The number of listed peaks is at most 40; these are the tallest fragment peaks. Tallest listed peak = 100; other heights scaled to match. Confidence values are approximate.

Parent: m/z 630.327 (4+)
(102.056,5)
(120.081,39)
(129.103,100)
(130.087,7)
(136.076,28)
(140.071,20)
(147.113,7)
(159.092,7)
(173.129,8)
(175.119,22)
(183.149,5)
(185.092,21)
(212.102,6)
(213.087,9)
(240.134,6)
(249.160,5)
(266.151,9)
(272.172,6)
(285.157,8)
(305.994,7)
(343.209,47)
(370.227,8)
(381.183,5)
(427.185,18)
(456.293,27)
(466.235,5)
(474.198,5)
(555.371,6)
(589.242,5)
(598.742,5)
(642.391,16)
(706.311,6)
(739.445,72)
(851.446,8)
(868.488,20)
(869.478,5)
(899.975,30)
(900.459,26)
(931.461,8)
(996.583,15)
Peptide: ETVDFKPNFDESLKEPSVLPAR
Est. probability: 0.99
PTMs: none
Elemental formula: C113H176N28O37
Share of listed intensity explained: 58%
Bond coverage: 10 of 21
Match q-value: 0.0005
Protein match: DNA gyrase subunit A (gyrA, Q18C90)
Position in protein: 140-161
Taxon: Clostridioides difficile
Observed mass: 2517.279 Da
Order taken from the database: E1-K6, F9-L13, S17-V18, P20-A21
What each peak is:
(102.056,5) = a1
(120.081,39) = imm F
(129.103,100) = n/a
(130.087,7) = n/a
(136.076,28) = n/a
(140.071,20) = n/a
(147.113,7) = n/a
(159.092,7) = n/a
(173.129,8) = n/a
(175.119,22) = y1
(183.149,5) = n/a
(185.092,21) = int PS
(212.102,6) = int PN
(213.087,9) = b2-H2O
(240.134,6) = n/a
(249.160,5) = n/a
(266.151,9) = n/a
(272.172,6) = n/a
(285.157,8) = n/a
(305.994,7) = n/a
(343.209,47) = y3
(370.227,8) = y7 2+
(381.183,5) = n/a
(427.185,18) = b4-H2O
(456.293,27) = y4
(466.235,5) = b8 2+
(474.198,5) = int PNFD
(555.371,6) = n/a
(589.242,5) = n/a
(598.742,5) = n/a
(642.391,16) = y6
(706.311,6) = n/a
(739.445,72) = y7
(851.446,8) = y15 2+
(868.488,20) = y8
(869.478,5) = n/a
(899.975,30) = y16 2+
(900.459,26) = n/a
(931.461,8) = b8
(996.583,15) = y9

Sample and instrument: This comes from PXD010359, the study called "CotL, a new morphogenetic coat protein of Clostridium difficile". Derived from Clostridioides difficile 630. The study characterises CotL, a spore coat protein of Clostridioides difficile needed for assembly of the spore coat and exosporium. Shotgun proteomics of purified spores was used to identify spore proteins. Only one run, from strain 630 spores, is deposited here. Enzymatic digestion was performed using trypsin. Fragmentation by HCD; spectra measured on Q Exactive HF.